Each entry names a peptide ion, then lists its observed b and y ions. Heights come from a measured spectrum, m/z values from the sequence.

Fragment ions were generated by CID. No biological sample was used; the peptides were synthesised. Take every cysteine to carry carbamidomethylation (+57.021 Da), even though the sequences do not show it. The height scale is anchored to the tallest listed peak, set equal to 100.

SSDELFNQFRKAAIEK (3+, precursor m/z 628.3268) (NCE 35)
```
195.1234 [1] = y3^2+
276.1554 [1] = y2
290.0983 [4] = b3
330.2080 [1] = y6^2+
389.2395 [1] = y3
408.2585 [3] = y7^2+
419.1409 [7] = b4
460.2766 [2] = y4
481.7927 [7] = y8^2+
531.3137 [3] = y5
532.2249 [9] = b5
545.8220 [4] = y9^2+
602.8435 [32] = y10^2+
659.4086 [2] = y6
676.3777 [88] = y11^2+
676.8333 [88] = b11^2+
679.2933 [2] = b6
712.3519 [1] = b12^2+
732.9197 [58] = y12^2+
747.8704 [1] = b13^2+
793.3363 [1] = b7
797.4410 [42] = y13^2+
804.4125 [4] = b14^2+
854.9545 [100] = y14^2+
868.9338 [12] = b15^2+
898.4705 [11] = y15^2+
921.3948 [1] = b8
1068.4633 [1] = b9
1090.6367 [1] = y9
1224.5643 [1] = b10
1494.7335 [1] = b13
```

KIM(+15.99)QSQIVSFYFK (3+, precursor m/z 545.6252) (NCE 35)
```
195.1145 [1] = b3^2+
229.1259 [2] = y3^2+
242.1863 [3] = b2
259.1438 [3] = b4^2+
294.1812 [6] = y2
302.6598 [6] = b5^2+
302.6601 [6] = y4^2+
346.1761 [7] = y5^2+
366.6891 [23] = b6^2+
389.2217 [9] = b3
395.7103 [28] = y6^2+
423.2311 [58] = b7^2+
452.2524 [38] = y7^2+
457.2445 [14] = y3
472.7653 [49] = b8^2+
516.2813 [24] = b9^2+
516.2817 [24] = y8^2+
517.2803 [55] = b4
559.7977 [3] = y9^2+
589.8156 [5] = b10^2+
604.3123 [28] = b5
604.3130 [28] = y4
623.8270 [6] = y10^2+
671.3472 [8] = b11^2+
691.3450 [100] = y5
697.3447 [6] = y11^2+
732.3709 [52] = b6
744.8814 [12] = b12^2+
753.8867 [7] = y12^2+
790.4134 [80] = y6
845.4550 [40] = b7
903.4974 [26] = y7
944.5234 [6] = b8
1031.5554 [1] = b9
1031.5560 [1] = y8
1178.6238 [1] = b10
1341.6871 [1] = b11
```

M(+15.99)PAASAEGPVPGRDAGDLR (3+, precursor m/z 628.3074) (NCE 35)
```
202.1186 [1] = y3^2+
245.0954 [12] = b2
266.1479 [1] = y5^2+
288.2030 [94] = y2
316.1326 [8] = b3
387.1697 [11] = b4
403.2299 [1] = y3
430.2227 [1] = y8^2+
460.2514 [1] = y4
474.2017 [4] = b5
478.7491 [19] = y9^2+
528.2833 [2] = y10^2+
531.2885 [9] = y5
545.2388 [4] = b6
576.8096 [17] = y11^2+
605.3204 [75] = y12^2+
619.3033 [15] = b13^2+
646.3155 [2] = y6
669.8417 [43] = y13^2+
674.2814 [11] = b7
676.8168 [9] = b14^2+
705.3602 [35] = y14^2+
712.3354 [3] = b15^2+
731.3029 [5] = b8
740.8461 [2] = b16^2+
748.8762 [98] = y15^2+
784.3948 [100] = y16^2+
798.3596 [73] = b17^2+
802.4166 [1] = y7
819.9133 [85] = y17^2+
828.3557 [3] = b9
854.9016 [2] = b18^2+
859.4380 [3] = y8
868.4398 [33] = y18^2+
927.4241 [13] = b10
956.4908 [1] = y9
1024.4768 [1] = b11
1081.4983 [1] = b12
1209.6334 [8] = y12
1237.5994 [1] = b13
1338.6760 [1] = y13
1352.6263 [2] = b14
1423.6635 [1] = b15
1480.6849 [1] = b16
```